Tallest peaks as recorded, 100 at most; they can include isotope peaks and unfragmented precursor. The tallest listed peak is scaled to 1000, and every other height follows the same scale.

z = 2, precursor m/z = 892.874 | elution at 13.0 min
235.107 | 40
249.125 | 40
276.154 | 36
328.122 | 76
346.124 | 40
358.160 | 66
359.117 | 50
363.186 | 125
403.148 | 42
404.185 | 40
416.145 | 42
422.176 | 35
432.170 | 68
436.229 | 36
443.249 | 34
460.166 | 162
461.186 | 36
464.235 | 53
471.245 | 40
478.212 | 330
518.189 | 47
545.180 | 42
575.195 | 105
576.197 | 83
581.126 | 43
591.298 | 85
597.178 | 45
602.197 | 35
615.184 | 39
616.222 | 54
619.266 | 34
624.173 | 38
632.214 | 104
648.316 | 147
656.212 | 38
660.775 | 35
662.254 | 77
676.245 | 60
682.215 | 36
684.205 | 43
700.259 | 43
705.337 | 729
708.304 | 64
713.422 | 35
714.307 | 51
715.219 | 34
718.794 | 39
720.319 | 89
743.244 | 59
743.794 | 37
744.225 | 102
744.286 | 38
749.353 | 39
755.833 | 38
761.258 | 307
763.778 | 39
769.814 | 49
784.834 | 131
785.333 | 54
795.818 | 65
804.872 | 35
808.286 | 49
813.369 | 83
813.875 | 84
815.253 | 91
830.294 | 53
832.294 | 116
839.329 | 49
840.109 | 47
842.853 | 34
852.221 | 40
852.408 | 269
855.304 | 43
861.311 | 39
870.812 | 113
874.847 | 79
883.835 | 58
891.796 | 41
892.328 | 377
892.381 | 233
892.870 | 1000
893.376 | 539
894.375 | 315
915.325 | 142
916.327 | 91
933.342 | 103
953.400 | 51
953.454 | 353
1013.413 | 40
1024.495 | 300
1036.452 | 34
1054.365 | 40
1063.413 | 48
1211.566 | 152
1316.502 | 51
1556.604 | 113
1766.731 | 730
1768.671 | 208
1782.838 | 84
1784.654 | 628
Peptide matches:
- EVEIDNDDFDESTEK | 0.90
Calculated monoisotopic mass: 1783.7272 Da | Explained intensity: 16% | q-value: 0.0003 | Protein match: Helicase SWR1 (SWR1, Q05471) | Measured neutral mass: 1783.733 Da
Peak assignments: 276.154 y_2; 358.160 b_3; 443.249 a_4; 464.235 y_4; 471.245 b_4; 708.304 y_6; 769.814 y_13-H2O²⁺; 892.870 p²⁺; 893.376 p²⁺ M+1

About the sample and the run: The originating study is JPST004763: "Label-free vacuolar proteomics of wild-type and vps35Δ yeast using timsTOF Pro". The sample derives from Saccharomyces cerevisiae. Sample conditions: strain: BY4741; material: isolated vacuoles; genotype: vps35 deletion; time: stationary phase. Digestion enzyme: trypsin. Mass spectrometer used: timsTOF Pro.